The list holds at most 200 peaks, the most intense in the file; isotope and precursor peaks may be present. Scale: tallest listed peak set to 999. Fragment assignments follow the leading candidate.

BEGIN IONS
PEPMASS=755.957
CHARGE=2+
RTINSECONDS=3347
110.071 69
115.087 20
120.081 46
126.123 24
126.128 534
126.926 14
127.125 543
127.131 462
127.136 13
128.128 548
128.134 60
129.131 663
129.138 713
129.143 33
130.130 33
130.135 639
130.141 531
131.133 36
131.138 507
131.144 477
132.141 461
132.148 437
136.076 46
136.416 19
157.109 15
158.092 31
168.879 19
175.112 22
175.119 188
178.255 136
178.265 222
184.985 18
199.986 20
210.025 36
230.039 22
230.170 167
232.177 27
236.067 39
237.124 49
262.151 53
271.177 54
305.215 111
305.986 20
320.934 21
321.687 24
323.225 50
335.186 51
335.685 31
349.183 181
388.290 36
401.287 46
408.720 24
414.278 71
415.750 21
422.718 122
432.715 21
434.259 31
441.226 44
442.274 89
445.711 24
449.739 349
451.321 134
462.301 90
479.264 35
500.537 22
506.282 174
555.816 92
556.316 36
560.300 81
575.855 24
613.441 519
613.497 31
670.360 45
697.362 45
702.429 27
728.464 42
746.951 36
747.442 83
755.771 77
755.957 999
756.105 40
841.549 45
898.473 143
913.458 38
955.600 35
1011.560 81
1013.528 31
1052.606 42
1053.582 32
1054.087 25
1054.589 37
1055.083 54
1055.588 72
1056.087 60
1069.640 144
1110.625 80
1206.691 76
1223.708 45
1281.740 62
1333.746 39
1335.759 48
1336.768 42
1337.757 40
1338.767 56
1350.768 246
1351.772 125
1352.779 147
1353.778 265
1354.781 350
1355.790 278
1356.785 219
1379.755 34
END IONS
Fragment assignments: y1 175.119 | y3 401.287 | y5 613.441 | y6 728.464 | y7 841.549 | y8 955.600 | y9 1069.640 | b1 442.274 | b3 670.360 | b5 898.473 | b5^2 449.739 | b6 1011.560 | b6^2 506.282 | b7 1110.625 | b7^2 555.816 | b8 1223.708 | y1-18 157.109 | y1-17 158.092 | y2-17 271.177 | y9-17 1052.606 | b5-17^2 441.226 | b8-17 1206.691 | a1 414.278 | precursor-18^2 746.951 | precursor-17^2 747.442 | precursor^2 755.957 | imm. H 110.071 | whole tag 305.215 | reporter 126.123 | reporter 126.128 | reporter 127.125 | reporter 127.131 | reporter 127.136 | reporter 128.128 | reporter 128.134 | reporter 129.131 | reporter 129.138 | reporter 129.143 | reporter 130.130 | reporter 130.135 | reporter 130.141 | reporter 131.133 | reporter 131.138 | reporter 131.144 | reporter 132.141 | reporter 132.148 | b7^2 iso1 556.316
Peptide call: [TMTpro]-HNNLDLVIIR [almost certain]
Monoisotopic mass: 1509.8952 Da; Share of listed intensity explained: 70%; Bonds covered: 9 of 9; Protein's organism: Mus musculus; Precursor neutral mass: 1509.899 Da; Order not fixed by the main ion series: none

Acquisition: Derived from Mus musculus. Recorded for this sample: material: heart. Digestion of the proteins employed trypsin. The spectra come from Orbitrap Fusion Lumos, and fragmentation was by HCD.